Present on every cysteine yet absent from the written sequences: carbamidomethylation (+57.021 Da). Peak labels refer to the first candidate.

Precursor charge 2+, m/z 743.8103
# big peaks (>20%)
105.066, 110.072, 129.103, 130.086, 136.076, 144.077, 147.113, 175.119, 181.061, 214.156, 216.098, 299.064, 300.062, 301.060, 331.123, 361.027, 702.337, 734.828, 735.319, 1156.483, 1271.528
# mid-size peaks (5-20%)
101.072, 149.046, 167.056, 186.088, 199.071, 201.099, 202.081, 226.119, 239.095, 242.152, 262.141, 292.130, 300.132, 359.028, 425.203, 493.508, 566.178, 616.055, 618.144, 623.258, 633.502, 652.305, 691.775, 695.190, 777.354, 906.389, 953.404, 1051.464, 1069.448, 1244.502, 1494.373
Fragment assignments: 147.11 y1 +K, 262.14 y2 +D, 425.20 y3 +Y, 777.35 y6 +NHT, 906.39 y7 +E, 1069.45 y8 +Y, 1156.48 y9 +S, 1271.53 y10 +D, 216.10 b2 +SQ, 331.12 b3 +D, 129.10 y1-H2O, 130.09 y1-NH3, 1051.46 y8-H2O, 691.78 y11-NH3++, 199.07 b2-NH3, 101.07 Imm-Q, 110.07 Imm-H, 136.08 Imm-Y
Top hit: SQDSYENHTYDK
Assignment confidence: very high, 99%
Molecular formula: C62H87N17O26 | Bonds covered: 8 of 11 | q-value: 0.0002 | Species: Plasmodium falciparum | Precursor neutral mass: 1485.606 Da | Order taken from the database: S1-Q2, N7-T9

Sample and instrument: The sample is from Plasmodium falciparum 3D7. Recorded for this sample: strain: 3D7; material: gametocytes; extract: acid-extracted histones, in-gel digest. Proteolytic enzyme: trypsin. Tandem mass spectra were obtained on Q Exactive Plus.